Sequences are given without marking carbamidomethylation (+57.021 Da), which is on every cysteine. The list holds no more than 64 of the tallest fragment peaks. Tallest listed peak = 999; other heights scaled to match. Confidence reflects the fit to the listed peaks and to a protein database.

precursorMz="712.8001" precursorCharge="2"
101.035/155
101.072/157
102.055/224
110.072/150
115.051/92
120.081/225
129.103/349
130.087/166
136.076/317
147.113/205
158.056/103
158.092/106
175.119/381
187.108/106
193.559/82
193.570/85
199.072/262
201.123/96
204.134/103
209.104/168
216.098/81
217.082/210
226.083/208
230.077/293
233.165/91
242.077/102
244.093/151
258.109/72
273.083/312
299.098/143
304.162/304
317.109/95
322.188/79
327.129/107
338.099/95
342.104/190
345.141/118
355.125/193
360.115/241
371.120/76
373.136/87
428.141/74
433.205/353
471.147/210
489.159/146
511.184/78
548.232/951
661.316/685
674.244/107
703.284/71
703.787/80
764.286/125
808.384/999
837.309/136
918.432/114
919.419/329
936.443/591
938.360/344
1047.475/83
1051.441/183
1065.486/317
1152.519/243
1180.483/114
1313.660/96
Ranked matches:
#1 (carb)-GGDSEQFIDEER [99%]
Error: +0.3 ppm | Matched intensity: 63% | Bonds covered: 11 of 11 | From protein: Salivary acidic proline-rich phosphoprotein 1/2 (PRH1, P02810) | Protein's organism: Homo sapiens | Measured neutral mass: 1423.586 Da | Residues whose order the peaks leave open: none
What each peak is:
101.035/155 b1+
101.072/157 Q immonium
102.055/224 E immonium
110.072/150 none
115.051/92 none
120.081/225 F immonium
129.103/349 none
130.087/166 none
136.076/317 none
147.113/205 none
158.056/103 b2+
158.092/106 y1-NH3+
175.119/381 y1+
187.108/106 none
193.559/82 none
193.570/85 none
199.072/262 internal SE-H2O
201.123/96 none
204.134/103 none
209.104/168 none
216.098/81 none
217.082/210 internal SE
226.083/208 none
230.077/293 none
233.165/91 none
242.077/102 none
244.093/151 none
258.109/72 internal EQ
273.083/312 b3+
299.098/143 none
304.162/304 y2+
317.109/95 none
322.188/79 none
327.129/107 internal SEQ-H2O
338.099/95 none
342.104/190 b4-H2O+
345.141/118 internal SEQ
355.125/193 none
360.115/241 b4+
371.120/76 none
373.136/87 none
428.141/74 none
433.205/353 y3+
471.147/210 b5-H2O+
489.159/146 b5+
511.184/78 none
548.232/951 y4+
661.316/685 y5+
674.244/107 none
703.284/71 none
703.787/80 none
764.286/125 b7+
808.384/999 y6+
837.309/136 none
918.432/114 y7-H2O+
919.419/329 y7-NH3+
936.443/591 y7+
938.360/344 none
1047.475/83 y8-H2O+
1051.441/183 none
1065.486/317 y8+
1152.519/243 y9+
1180.483/114 none
1313.660/96 none

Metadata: organism=Homo sapiens. Recorded for this sample: material: saliva; clinical group: healthy; fraction: 4. Ion dissociation was performed by HCD.